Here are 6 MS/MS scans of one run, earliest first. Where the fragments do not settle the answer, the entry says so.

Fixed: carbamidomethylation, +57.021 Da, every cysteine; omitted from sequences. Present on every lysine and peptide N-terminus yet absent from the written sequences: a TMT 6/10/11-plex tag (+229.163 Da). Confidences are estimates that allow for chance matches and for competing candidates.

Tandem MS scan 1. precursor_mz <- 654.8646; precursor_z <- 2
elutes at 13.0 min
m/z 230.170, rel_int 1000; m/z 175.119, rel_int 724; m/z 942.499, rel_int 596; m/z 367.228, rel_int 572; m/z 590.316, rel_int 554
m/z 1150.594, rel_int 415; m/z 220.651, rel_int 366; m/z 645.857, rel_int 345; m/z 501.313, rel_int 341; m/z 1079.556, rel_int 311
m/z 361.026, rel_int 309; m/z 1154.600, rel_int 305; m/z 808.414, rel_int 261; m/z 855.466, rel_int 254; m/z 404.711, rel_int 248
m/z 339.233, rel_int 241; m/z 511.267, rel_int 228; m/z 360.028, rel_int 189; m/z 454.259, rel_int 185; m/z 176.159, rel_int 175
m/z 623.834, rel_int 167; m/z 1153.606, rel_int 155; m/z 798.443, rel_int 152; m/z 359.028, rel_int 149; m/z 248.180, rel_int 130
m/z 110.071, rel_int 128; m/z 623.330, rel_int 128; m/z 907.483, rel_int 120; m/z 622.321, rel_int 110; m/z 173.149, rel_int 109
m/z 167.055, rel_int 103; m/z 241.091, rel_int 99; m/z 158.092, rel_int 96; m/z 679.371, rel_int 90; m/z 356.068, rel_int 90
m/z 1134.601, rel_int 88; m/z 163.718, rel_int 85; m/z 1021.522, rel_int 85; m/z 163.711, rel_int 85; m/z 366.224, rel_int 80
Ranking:
1) HSGPAEVNLR | near certain
PTMs: only the fixed ones
Taxon: Oceanidesulfovibrio marinus
Precursor neutral mass: 1307.715 Da
Peak annotations:
  110.07 immonium H
  158.09 y1-NH3
  175.12 y1
  230.17 whole tag
  339.23 a1
  367.23 b1
  404.71 b6++
  454.26 b2
  501.31 y4
  511.27 b8++
  645.86 prec-H2O++
  679.37 b5
  798.44 y7
  808.41 b6
  855.47 y8
  907.48 b7
  942.50 y9
  1021.52 b8
  1134.60 b9

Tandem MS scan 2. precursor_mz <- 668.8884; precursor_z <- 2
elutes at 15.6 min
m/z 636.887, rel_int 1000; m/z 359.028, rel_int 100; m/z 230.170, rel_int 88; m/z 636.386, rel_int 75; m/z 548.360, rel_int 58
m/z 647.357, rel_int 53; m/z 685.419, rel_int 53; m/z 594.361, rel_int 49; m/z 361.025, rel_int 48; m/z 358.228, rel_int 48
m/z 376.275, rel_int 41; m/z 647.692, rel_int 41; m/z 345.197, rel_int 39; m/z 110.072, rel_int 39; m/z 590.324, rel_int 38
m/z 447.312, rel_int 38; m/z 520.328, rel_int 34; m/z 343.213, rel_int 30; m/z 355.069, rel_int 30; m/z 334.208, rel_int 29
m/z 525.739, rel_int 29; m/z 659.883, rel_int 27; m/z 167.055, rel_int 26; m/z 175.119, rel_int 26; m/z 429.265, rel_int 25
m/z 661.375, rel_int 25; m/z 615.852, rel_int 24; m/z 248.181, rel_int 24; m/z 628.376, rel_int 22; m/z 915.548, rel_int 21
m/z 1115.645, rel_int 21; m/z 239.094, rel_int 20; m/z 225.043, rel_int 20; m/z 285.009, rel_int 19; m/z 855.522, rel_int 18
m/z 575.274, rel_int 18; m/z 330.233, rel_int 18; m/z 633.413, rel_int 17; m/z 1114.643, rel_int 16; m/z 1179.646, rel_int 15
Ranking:
1) QAM[+15.9949]QLGSK | very likely
PTMs: oxidation on M3
Taxon: Oceanidesulfovibrio marinus
Precursor neutral mass: 1335.762 Da
Peak annotations:
  230.17 whole tag
  330.23 a1
  358.23 b1
  376.28 y1
  429.27 b2
  520.33 y3
  633.41 y4
  636.89 prec-CH4SO++
  659.88 prec-H2O++
  915.55 y7-CH4SO

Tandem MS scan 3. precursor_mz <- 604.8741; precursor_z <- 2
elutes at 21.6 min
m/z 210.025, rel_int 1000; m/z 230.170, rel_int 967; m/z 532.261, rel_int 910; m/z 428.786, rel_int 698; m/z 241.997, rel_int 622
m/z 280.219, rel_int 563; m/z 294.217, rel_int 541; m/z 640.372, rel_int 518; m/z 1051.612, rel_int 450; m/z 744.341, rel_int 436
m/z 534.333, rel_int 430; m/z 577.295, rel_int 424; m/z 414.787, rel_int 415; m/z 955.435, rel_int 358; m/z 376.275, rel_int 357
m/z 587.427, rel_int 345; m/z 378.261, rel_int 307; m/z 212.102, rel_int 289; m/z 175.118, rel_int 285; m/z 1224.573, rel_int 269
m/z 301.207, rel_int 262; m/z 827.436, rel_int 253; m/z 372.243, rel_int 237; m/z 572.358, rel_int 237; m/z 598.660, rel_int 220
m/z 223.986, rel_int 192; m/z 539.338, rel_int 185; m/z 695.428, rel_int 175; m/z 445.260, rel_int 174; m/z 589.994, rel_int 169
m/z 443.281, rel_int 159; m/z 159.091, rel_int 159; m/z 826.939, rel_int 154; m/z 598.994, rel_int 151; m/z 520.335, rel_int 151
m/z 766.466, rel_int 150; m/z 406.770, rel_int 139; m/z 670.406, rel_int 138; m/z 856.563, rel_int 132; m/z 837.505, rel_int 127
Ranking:
1) AAAAGVYK | very likely
PTMs: only the fixed ones
Taxon: Oceanidesulfovibrio marinus
Precursor neutral mass: 1207.734 Da
Peak annotations:
  230.17 whole tag
  301.21 b1
  372.24 b2
  376.28 y1
  443.28 b3
  539.34 y2
  670.41 b6
  695.43 y4
  766.47 y5
  837.51 y6
Likely interfering peptide: KPATPNPDWNGR, charge 3, m/z 604.34; its peaks: y1 175.12, y4 532.26, y6 744.34, b4 856.56, y8 955.44, y11 1224.57

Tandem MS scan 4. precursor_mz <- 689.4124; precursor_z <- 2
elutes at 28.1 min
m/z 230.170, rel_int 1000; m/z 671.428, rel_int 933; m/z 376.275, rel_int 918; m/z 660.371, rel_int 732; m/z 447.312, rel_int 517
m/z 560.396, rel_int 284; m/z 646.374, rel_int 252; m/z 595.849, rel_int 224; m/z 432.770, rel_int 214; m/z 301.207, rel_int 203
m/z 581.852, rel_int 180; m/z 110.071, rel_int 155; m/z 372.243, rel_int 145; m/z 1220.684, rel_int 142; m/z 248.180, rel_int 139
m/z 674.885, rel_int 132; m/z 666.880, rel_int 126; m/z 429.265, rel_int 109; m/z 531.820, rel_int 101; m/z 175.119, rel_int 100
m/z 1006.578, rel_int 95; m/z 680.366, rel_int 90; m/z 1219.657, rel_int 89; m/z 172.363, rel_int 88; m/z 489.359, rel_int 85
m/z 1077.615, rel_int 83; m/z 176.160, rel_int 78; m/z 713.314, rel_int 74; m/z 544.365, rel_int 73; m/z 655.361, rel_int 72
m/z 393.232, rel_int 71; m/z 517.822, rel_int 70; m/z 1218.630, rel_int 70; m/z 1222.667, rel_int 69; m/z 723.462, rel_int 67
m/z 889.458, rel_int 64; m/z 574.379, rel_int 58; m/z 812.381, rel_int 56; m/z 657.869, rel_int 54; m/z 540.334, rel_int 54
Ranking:
1) AAGPEYAIK | near certain
PTMs: only the fixed ones
Precursor neutral mass: 1376.810 Da
Peak annotations:
  230.17 whole tag
  301.21 b1
  372.24 b2
  376.28 y1
  429.27 b3
  489.36 y2
  560.40 y3
  655.36 b5
  723.46 y4
  889.46 b7
  1006.58 y7
  1077.62 y8

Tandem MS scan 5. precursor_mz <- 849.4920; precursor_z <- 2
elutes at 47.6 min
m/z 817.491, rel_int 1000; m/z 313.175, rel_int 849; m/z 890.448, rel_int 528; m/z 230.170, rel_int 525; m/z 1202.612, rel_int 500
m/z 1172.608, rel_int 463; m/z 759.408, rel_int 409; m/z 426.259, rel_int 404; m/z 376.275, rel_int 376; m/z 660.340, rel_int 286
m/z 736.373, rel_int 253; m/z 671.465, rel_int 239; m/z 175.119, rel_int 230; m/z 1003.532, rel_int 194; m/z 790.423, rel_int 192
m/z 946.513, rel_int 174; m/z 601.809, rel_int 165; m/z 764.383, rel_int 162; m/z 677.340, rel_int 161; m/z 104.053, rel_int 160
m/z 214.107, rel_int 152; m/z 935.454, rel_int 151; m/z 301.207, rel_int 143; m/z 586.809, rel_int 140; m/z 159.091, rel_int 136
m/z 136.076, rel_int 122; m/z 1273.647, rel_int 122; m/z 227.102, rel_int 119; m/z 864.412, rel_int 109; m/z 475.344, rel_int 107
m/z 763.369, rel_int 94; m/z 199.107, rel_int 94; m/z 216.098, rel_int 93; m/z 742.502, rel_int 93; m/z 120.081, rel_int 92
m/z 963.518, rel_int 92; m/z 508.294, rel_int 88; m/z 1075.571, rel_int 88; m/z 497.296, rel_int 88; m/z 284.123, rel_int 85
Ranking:
1) TMSM[+15.9949]FLAPVVK | likely
2) TM[+15.9949]SMFLAPVVK | long shot
Taxon: Oceanidesulfovibrio marinus
Precursor neutral mass: 1696.969 Da
Peak annotations (first sequence):
  104.05 immonium M
  120.08 immonium F
  230.17 whole tag
  376.28 y1
  475.34 y2
  671.47 y4
  742.50 y5
  817.49 prec-CH4SO++
  963.52 b7-CH4SO
Likely interfering peptide: SEVDVMIGTGGTPEGVLSACAIR, charge 3, m/z 850.10; its peaks: y1 175.12, b4 660.34, y6 677.34, b5 759.41, y7 790.42, b6 890.45, y9 946.51, b7 1003.53, y11 1172.61

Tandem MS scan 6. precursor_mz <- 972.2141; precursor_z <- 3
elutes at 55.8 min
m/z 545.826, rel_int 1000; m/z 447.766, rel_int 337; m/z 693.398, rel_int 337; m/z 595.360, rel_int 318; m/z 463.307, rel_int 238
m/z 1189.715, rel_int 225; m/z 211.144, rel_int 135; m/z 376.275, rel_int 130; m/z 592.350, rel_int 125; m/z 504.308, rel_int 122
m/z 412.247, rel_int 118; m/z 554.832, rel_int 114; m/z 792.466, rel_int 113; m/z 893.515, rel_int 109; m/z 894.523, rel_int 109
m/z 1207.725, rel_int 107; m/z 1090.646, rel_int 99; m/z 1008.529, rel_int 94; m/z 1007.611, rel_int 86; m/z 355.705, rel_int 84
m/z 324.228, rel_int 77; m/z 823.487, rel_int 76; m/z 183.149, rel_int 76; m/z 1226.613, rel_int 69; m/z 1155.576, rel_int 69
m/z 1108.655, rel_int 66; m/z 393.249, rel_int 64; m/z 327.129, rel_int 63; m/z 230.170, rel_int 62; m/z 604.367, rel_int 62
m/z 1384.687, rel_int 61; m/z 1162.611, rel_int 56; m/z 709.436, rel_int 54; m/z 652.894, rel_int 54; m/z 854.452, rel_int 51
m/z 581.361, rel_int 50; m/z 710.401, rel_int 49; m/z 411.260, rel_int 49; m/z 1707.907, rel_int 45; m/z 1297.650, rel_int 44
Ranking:
1) LTHEIALTVPLLSAAM[+15.9949]DTVTESK | near certain
PTMs: oxidation on M16
Taxon: Oceanidesulfovibrio marinus
Precursor neutral mass: 2913.620 Da
Peak annotations:
  183.15 internal PL-CO
  211.14 internal PL
  230.17 whole tag
  324.23 internal PLL
  355.71 b4++
  376.28 y1
  411.26 internal LTVP
  412.25 b5++
  447.77 b6++
  463.31 y2
  504.31 b7++
  545.83 b8-H2O++
  554.83 b8++
  581.36 b3
  592.35 y3
  595.36 b9-H2O++
  604.37 b9++
  652.89 b10++
  693.40 y4
  709.44 b11++
  710.40 b4
  792.47 y5
  823.49 b5
  854.45 y14++
  893.52 y6
  894.52 b6
  1007.61 b7
  1090.65 b8-H2O
  1108.66 b8
  1155.58 y8
  1162.61 y9-CH4SO
  1189.72 b9-H2O
  1207.73 b9
  1226.61 y9
  1297.65 y10
  1384.69 y11
  1707.91 y14

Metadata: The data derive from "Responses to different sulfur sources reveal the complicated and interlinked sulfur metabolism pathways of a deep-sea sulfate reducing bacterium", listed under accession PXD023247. Sample origin: Oceanidesulfovibrio marinus. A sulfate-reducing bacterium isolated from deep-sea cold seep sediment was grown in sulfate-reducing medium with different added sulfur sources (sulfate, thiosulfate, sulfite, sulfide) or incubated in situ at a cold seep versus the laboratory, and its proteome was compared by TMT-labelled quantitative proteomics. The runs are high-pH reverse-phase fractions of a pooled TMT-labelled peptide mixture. The digesting enzyme was trypsin. Fragment spectra were generated by HCD and measured on Q Exactive Plus.